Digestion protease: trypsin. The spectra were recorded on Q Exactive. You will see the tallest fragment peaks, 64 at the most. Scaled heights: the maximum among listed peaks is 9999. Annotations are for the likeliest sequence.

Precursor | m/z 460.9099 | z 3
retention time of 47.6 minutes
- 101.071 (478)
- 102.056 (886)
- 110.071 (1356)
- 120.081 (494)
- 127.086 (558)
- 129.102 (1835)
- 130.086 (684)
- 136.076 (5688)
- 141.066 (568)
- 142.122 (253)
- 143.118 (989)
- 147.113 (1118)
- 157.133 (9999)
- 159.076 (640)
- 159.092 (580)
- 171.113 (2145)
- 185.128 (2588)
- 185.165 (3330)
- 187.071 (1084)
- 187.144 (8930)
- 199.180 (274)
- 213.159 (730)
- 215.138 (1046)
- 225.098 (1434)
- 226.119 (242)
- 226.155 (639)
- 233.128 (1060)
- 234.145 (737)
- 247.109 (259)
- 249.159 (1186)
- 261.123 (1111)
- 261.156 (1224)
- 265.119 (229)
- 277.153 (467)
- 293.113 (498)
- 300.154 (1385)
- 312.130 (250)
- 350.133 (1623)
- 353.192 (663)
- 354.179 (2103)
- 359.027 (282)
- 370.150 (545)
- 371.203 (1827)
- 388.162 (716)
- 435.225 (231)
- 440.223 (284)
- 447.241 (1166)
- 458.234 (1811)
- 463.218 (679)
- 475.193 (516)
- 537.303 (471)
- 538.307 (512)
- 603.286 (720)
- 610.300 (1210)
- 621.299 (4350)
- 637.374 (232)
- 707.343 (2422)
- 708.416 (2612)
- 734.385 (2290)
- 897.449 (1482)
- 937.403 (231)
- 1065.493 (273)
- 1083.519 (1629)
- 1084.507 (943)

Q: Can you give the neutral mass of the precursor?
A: That works out to 1379.708 Da: (m/z − 1.00728) × 3.

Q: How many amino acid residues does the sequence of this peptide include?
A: The peptide is 12 residues long.

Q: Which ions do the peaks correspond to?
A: 147.113 (y1 +K); 234.145 (y2 +S); 371.203 (y3 +H); 458.234 (y4 +S); 621.299 (y5 +Y); 734.385 (y6 +I); 897.449 (y7 +Y); 1083.519 (y9 +GE); 185.128 (b2 +AI); 129.102 (y1-H2O); 130.086 (y1-NH3); 353.192 (y3-H2O); 354.179 (y3-NH3); 440.223 (y4-H2O); 603.286 (y5-H2O); 1065.493 (y9-H2O); 157.133 (a2); 143.118 (int. IG-CO); 159.076 (int. GE-CO); 171.113 (int. IG); 187.071 (int. GE); 225.098 (int. SH); 249.159 (int. YI-CO); 265.119 (int. EY-CO); 277.153 (int. YI); 293.113 (int. EY); 300.154 (int. IGE); 312.130 (int. SHS); 350.133 (int. GEY); 370.150 (int. YSH-H2O); 388.162 (int. YSH); 463.218 (int. IGEY); 475.193 (int. YSHS); 102.056 (Imm-E); 110.071 (Imm-H); 136.076 (Imm-Y)

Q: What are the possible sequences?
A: AIIGEYIYSHSK, 99%

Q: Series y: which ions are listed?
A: y1, y2, y3, y4, y5, y6, y7 and y9.